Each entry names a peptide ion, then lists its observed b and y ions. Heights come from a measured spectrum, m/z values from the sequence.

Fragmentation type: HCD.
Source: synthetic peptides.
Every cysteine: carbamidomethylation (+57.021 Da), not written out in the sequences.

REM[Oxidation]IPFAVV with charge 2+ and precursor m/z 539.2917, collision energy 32
- [118.086,8%] y1
- [217.155,13%] y2
- [273.639,2%] b4^2
- [322.165,19%] b5^2
- [395.699,5%] b6^2
- [431.218,4%] b7^2
- [433.186,2%] b3
- [480.752,1%] b8^2
- [532.313,1%] y5
- [546.270,29%] b4
- [790.392,39%] b6
- [861.429,100%] b7
- [960.497,13%] b8

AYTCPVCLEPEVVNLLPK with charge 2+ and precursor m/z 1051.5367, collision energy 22
- [235.108,6%] b2
- [244.166,51%] y2
- [336.155,8%] b3
- [357.250,15%] y3
- [496.186,27%] b4
- [584.377,13%] y5
- [593.239,2%] b5
- [683.445,8%] y6
- [692.307,22%] b6
- [705.887,2%] y12^2
- [782.513,4%] y7
- [803.947,100%] y14^2
- [852.338,15%] b7
- [883.963,80%] y15^2
- [934.486,54%] y16^2
- [965.422,25%] b8
- [1008.609,92%] y9
- [1094.464,41%] b9
- [1137.651,54%] y10
- [1250.735,29%] y11
- [1320.560,2%] b11
- [1410.766,46%] y12
- [1419.628,4%] b12
- [1509.834,5%] y13
- [1518.697,6%] b13
- [1606.887,86%] y14
- [1745.824,8%] b15
- [1766.918,2%] y15
- [1858.908,21%] b16

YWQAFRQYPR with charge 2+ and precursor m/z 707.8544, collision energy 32
- [175.119,56%] y1
- [272.172,51%] y2
- [350.150,100%] b2
- [433.735,7%] y6^2
- [435.235,23%] y3
- [469.254,13%] y7^2
- [478.208,32%] b3
- [490.741,5%] b7^2
- [533.283,17%] y8^2
- [549.246,14%] b4
- [563.294,37%] y4
- [626.323,38%] y9^2
- [719.395,6%] y5
- [852.415,22%] b6
- [866.463,8%] y6
- [937.500,10%] y7
- [980.474,29%] b7
- [1065.559,12%] y8
- [1143.537,50%] b8
- [1240.590,15%] b9

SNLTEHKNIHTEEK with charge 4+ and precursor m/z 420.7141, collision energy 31
- [147.113,80%] y1
- [202.082,75%] b2
- [203.103,28%] y3^2
- [276.155,71%] y2
- [379.200,36%] y9^3
- [405.198,27%] y3
- [416.214,71%] b4
- [455.897,100%] y11^3
- [493.591,67%] y12^3
- [506.246,98%] y4
- [568.296,72%] y9^2
- [632.818,29%] y10^2
- [643.305,32%] y5
- [683.341,80%] y11^2
- [998.527,35%] y8

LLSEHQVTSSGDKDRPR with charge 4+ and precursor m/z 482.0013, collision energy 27
- [175.119,1%] y1
- [214.640,3%] y3^2
- [227.175,7%] b2
- [272.172,1%] y2
- [290.658,1%] b5^2
- [314.207,1%] b3
- [336.201,5%] y5^2
- [339.841,1%] y9^3
- [354.687,1%] b6^2
- [373.523,1%] y10^3
- [393.714,1%] y6^2
- [404.222,1%] b7^2
- [422.225,1%] y7^2
- [428.273,1%] y3
- [449.232,1%] y12^3
- [454.745,1%] b8^2
- [465.741,2%] y8^2
- [494.918,17%] y13^3
- [498.261,1%] b9^2
- [509.257,6%] y9^2
- [537.933,2%] y14^3
- [541.777,1%] b10^2
- [551.945,1%] b15^3
- [559.781,13%] y10^2
- [566.943,100%] y15^3
- [580.309,1%] b5
- [604.638,38%] y16^3
- [609.315,8%] y11^2
- [671.395,1%] y5
- [673.345,8%] y12^2
- [708.367,1%] b6
- [741.874,3%] y13^2
- [749.363,1%] b14^2
- [806.395,1%] y14^2
- [807.436,1%] b7
- [849.911,1%] y15^2

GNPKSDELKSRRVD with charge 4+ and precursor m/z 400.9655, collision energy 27
- [134.045,5%] y1
- [172.072,10%] b2
- [233.113,1%] y2
- [291.847,5%] y7^3
- [316.677,1%] y5^2
- [334.861,1%] y8^3
- [373.204,1%] y9^3
- [380.725,6%] y6^2
- [402.214,2%] y10^3
- [437.267,8%] y7^2
- [444.913,5%] y11^3
- [477.263,100%] y12^3
- [485.254,1%] b9^2
- [501.788,11%] y8^2
- [559.302,5%] y9^2
- [602.818,55%] y10^2
- [666.865,28%] y11^2
- [715.392,2%] y12^2

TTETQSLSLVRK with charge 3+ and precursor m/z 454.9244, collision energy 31
- [147.113,26%] y1
- [203.103,40%] b2
- [301.703,10%] y5^2
- [303.214,13%] y2
- [332.145,5%] b3
- [358.245,5%] y6^2
- [402.282,25%] y3
- [465.790,10%] y8^2
- [515.366,23%] y4
- [516.314,28%] y9^2
- [580.835,21%] y10^2
- [602.398,100%] y5
- [631.359,17%] y11^2
- [715.482,26%] y6
- [802.515,41%] y7

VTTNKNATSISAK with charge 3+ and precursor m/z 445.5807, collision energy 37
- [147.113,63%] y1
- [201.123,43%] b2
- [218.150,48%] y2
- [302.171,2%] b3
- [305.182,100%] y3
- [416.214,2%] b4
- [418.266,24%] y4
- [459.238,3%] b9^2
- [460.264,15%] y9^2
- [505.298,50%] y5
- [517.285,7%] y10^2
- [544.309,3%] b5
- [559.296,12%] b11^2
- [567.809,5%] y11^2
- [606.346,36%] y6
- [618.333,6%] y12^2
- [658.352,5%] b6
- [677.383,43%] y7
- [729.389,4%] b7
- [791.426,53%] y8
- [919.521,14%] y9
- [1033.564,6%] y10

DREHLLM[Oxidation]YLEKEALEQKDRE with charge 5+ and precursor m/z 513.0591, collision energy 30
- [148.060,97%] y1
- [269.622,30%] b4^2
- [274.145,7%] y4^2
- [304.162,18%] y2
- [326.164,34%] b5^2
- [338.175,50%] y5^2
- [382.706,29%] b6^2
- [402.696,7%] y6^2
- [415.886,16%] y10^3
- [419.188,50%] y3
- [456.224,90%] b7^2
- [459.238,13%] y7^2
- [494.757,29%] y8^2
- [525.261,15%] b12^3
- [537.755,63%] b8^2
- [538.237,100%] b4
- [547.283,38%] y4
- [548.940,15%] b13^3
- [559.278,49%] y9^2
- [586.635,19%] b14^3
- [594.298,22%] b9^2
- [599.961,32%] y14^3
- [623.325,38%] y10^2
- [629.649,15%] b15^3
- [637.656,47%] y15^3
- [651.321,19%] b5
- [658.819,28%] b10^2
- [675.342,35%] y5
- [675.350,35%] y16^3
- [687.847,33%] y11^2
- [744.389,13%] y12^2
- [764.405,15%] b6
- [804.385,10%] y6
- [822.906,8%] b13^2
- [825.920,11%] y13^2
- [879.448,7%] b14^2

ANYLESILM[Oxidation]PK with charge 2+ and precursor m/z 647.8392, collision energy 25
- [147.113,2%] y1
- [186.087,40%] b2
- [244.166,35%] y2
- [349.151,58%] b3
- [391.201,30%] y3
- [462.235,16%] b4
- [504.285,27%] y4
- [555.299,13%] y9^2
- [591.277,9%] b5
- [612.321,3%] y10^2
- [617.369,12%] y5
- [678.309,4%] b6
- [704.401,58%] y6
- [791.393,4%] b7
- [833.444,100%] y7
- [904.477,3%] b8
- [946.528,53%] y8
- [1051.513,7%] b9
- [1109.591,28%] y9

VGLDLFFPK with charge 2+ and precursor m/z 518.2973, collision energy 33
- [147.113,18%] y1
- [157.097,29%] b2
- [244.166,85%] y2
- [270.181,4%] b3
- [391.234,35%] y3
- [538.302,21%] y4
- [651.386,26%] y5
- [766.413,100%] y6
- [879.497,27%] y7
- [936.519,76%] y8

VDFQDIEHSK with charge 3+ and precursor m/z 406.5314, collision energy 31
- [147.113,39%] y1
- [215.103,23%] b2
- [234.145,28%] y2
- [307.169,12%] y5^2
- [371.204,38%] y3
- [428.712,13%] y7^2
- [500.246,44%] y4
- [502.246,16%] y8^2
- [559.759,18%] y9^2
- [613.330,36%] y5
- [728.357,100%] y6
- [856.416,42%] y7